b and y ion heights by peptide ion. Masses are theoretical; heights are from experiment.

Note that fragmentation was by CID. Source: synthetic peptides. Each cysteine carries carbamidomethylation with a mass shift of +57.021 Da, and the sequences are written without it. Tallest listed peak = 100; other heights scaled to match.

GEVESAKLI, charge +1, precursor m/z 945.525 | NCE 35
[373.281, 6] y3;[415.182, 2] b4;[444.318, 3] y4
[502.214, 2] b5;[531.350, 4] y5;[573.251, 20] b6
[660.393, 2] y6;[701.346, 11] b7;[759.461, 6] y7
[814.430, 100] b8

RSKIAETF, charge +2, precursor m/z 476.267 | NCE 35
[166.086, 11] y1;[244.140, 1] b2;[267.134, 27] y2
[343.203, 5] b6^2;[372.235, 10] b3;[393.727, 33] b7^2
[396.177, 2] y3;[467.214, 100] y4;[485.319, 10] b4
[556.357, 18] b5;[685.399, 48] b6;[786.447, 5] b7
[795.425, 1] y7

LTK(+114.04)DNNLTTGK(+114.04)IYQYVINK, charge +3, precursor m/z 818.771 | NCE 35
[261.156, 18] y2;[286.656, 2] b4^2;[343.677, 7] b5^2
[374.240, 29] y3;[382.719, 5] y6^2;[400.698, 4] b6^2
[457.277, 16] b3;[464.250, 4] y7^2;[473.308, 27] y4
[507.764, 5] b8^2;[520.792, 9] y8^2;[558.288, 13] b9^2
[572.304, 13] b4;[586.799, 6] b10^2;[636.372, 37] y5
[641.861, 22] y9^2;[670.372, 49] y10^2;[686.347, 30] b5
[707.868, 27] b11^2;[720.896, 65] y11^2;[764.430, 85] y6
[771.420, 46] y12^2;[800.390, 72] b6;[845.942, 10] b13^2
[884.983, 20] y14^2;[909.971, 16] b14^2;[913.474, 29] b7
[927.493, 100] y7;[942.005, 23] y15^2;[991.503, 23] b15^2
[999.518, 60] y16^2;[1014.521, 34] b8;[1040.578, 63] y8
[1097.579, 49] b17^2;[1115.569, 18] b9;[1120.587, 22] y17^2
[1154.600, 24] b18^2;[1171.111, 10] y18^2;[1172.591, 11] b10
[1282.715, 11] y9;[1339.737, 13] y10;[1440.785, 4] y11
[1541.832, 2] y12

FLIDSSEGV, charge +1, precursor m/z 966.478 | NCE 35
[304.150, 4] y3;[374.244, 5] b3;[391.182, 4] y4
[478.214, 10] y5;[489.271, 25] b4;[576.303, 25] b5
[593.241, 26] y6;[663.335, 20] b6;[706.325, 37] y7
[792.377, 100] b7;[819.409, 2] y8;[849.399, 66] b8

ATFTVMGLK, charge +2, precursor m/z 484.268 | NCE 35
[147.113, 5] y1;[173.092, 20] b2;[260.197, 4] y2
[317.218, 14] y3;[320.160, 2] b3;[398.225, 58] y7^2
[421.208, 16] b4;[448.259, 29] y4;[520.277, 7] b5
[547.327, 19] y5;[648.375, 37] y6;[651.317, 5] b6
[708.339, 3] b7;[795.443, 100] y7;[821.423, 10] b8
[896.491, 2] y8

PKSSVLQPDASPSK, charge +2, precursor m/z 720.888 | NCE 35
[226.155, 11] b2;[234.145, 1] y2;[313.187, 7] b3
[331.198, 17] y3;[400.219, 3] b4;[418.230, 8] y4
[471.748, 12] y9^2;[489.267, 36] y5;[499.287, 23] b5
[604.294, 3] y6;[612.372, 30] b6;[647.836, 3] b13^2
[672.362, 18] y13^2;[701.346, 100] y7;[740.430, 60] b7
[829.405, 22] y8;[837.483, 2] b8;[942.489, 59] y9
[952.510, 41] b9;[1023.547, 11] b10;[1041.557, 12] y10
[1110.579, 22] b11;[1128.589, 17] y11;[1215.622, 60] y12
[1294.664, 2] b13

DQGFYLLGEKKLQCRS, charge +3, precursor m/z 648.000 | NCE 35
[244.093, 3] b2;[301.114, 2] b3;[460.261, 3] y7^2
[550.240, 2] y4;[553.293, 7] y9^2;[609.835, 17] y10^2
[663.324, 2] y5;[666.377, 4] y11^2;[747.909, 16] y12^2
[791.419, 1] y6;[821.443, 6] y13^2;[849.953, 100] y14^2
[919.514, 1] y7

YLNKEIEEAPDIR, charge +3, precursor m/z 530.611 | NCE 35
[277.155, 8] b2;[350.685, 4] y6^2;[415.206, 1] y7^2
[510.256, 1] b8^2;[536.269, 1] y9^2;[600.317, 6] y10^2
[657.338, 100] y11^2;[713.880, 9] y12^2

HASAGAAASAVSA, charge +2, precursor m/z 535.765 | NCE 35
[177.087, 12] y2;[276.155, 5] y3;[347.193, 2] y4
[362.672, 1] b9^2;[398.191, 18] b10^2;[424.194, 2] b5
[434.225, 7] y5;[447.725, 82] b11^2;[491.241, 100] b12^2
[495.231, 6] b6;[505.262, 7] y6;[566.268, 3] b7
[576.299, 2] y7;[637.305, 15] b8;[704.357, 1] y9
[724.337, 4] b9;[795.374, 17] b10;[862.427, 1] y11
[894.443, 44] b11